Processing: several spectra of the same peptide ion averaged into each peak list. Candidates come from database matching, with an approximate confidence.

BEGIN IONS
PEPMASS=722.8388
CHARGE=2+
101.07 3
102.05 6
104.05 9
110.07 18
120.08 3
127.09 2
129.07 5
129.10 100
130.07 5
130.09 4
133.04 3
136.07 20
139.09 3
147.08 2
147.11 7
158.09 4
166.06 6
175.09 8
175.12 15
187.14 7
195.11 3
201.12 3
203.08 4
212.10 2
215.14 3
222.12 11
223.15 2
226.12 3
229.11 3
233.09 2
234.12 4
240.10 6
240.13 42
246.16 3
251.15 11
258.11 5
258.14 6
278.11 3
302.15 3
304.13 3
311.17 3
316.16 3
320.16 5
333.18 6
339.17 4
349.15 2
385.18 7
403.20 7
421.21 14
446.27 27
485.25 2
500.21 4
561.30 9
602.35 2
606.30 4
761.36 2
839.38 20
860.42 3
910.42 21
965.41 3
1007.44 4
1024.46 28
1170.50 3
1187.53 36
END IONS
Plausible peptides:
1. EKYNADYDLSAR, 0.60
2. KEYNADYDLSAR, 0.30
Fragment ions for the leading candidate:
ion	m/z
y(1)	175.12
y(2)	246.16
y(3)	333.18
y(4)	446.27
y(5)	561.30
y(7)	839.38
y(8)	910.42
y(9)	1024.46
y(10)	1187.53
b(2)	258.14
b(3)	421.21
y(1)-NH3	158.09
y(3)-NH3	316.16
y(9)-NH3	1007.44
y(10)-NH3	1170.50
b(2)-H2O	240.13
b(3)-H2O	403.20
a(1)	102.05
internal LS	201.12
internal DL	229.11
internal YN	278.11
internal YNA	349.15
imm(Y)	136.07

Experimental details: organism=Mus musculus. The data were collected using HCD fragmentation.